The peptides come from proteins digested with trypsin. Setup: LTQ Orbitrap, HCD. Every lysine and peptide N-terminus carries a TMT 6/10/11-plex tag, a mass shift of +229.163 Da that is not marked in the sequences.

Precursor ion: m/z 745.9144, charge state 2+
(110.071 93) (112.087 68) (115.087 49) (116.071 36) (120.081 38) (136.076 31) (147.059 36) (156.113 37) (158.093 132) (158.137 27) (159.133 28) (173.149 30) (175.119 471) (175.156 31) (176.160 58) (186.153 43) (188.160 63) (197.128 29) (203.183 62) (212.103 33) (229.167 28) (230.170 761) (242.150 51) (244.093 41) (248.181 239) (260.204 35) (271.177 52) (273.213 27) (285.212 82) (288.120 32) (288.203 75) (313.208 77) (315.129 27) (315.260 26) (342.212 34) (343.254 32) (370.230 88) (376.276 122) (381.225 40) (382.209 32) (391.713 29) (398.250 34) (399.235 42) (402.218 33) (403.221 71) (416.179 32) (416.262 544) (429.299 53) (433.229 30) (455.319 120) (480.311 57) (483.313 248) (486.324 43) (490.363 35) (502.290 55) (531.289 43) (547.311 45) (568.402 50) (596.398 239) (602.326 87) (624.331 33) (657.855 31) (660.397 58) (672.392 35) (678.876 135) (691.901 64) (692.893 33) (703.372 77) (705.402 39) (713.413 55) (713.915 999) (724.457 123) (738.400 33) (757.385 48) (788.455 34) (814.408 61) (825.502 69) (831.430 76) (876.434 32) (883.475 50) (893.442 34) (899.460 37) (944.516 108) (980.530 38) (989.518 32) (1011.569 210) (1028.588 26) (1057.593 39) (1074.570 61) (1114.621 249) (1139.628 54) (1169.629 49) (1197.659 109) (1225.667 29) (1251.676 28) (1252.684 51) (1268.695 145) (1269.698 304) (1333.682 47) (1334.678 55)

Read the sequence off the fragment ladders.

A precursor at m/z 745.9144 with charge 2+ means a neutral mass of 1489.814 Da.

y ladder from the C-terminus, baseline water + proton = 19.018:
y1 175.119: +156.101 = R
y2 288.203: +113.084 = L/I
y3 416.262: +128.059 = Q
y4 531.289: +115.027 = D
y5 602.326: +71.037 = A
y6 703.372: +101.046 = T
y7 831.430: +128.058 = Q
y8 944.516: +113.086 = L/I
y9 1057.593: +113.077 = L/I
y10 1114.621: +57.028 = G
Last y ion to MH+: 376.20 = M(+15.99) with the terminal +229.16

The b series goes from the N-terminus, and its starting value is a proton (1.007):
b 547.311: +546.304 = an open gap
b 660.397: +113.086 = L/I
b 788.455: +128.058 = Q

The peptide in the match is M(ox)GLIQTADQLR, at 1489.813 Da by calculation. Note that the steps do not separate L from I.

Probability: 99%
Labelled peaks:
112.09,imm R-17
158.09,y1-17
175.12,y1
230.17,cleaved tag
271.18,y2-17
288.12,TAD internal
288.20,y2
315.13,ADQ internal
370.23,b2-64
398.25,y3-18
399.24,y3-17
416.18,QTAD internal
416.26,y3
483.31,b3-64
531.29,y4
547.31,b3
596.40,b4-64
602.33,y5
660.40,b4
703.37,y6
713.92,parent-64^2
724.46,b5-64
788.46,b5
814.41,y7-17
825.50,b6-64
831.43,y7
944.52,y8
1011.57,b8-64
1057.59,y9
1114.62,y10
1139.63,b9-64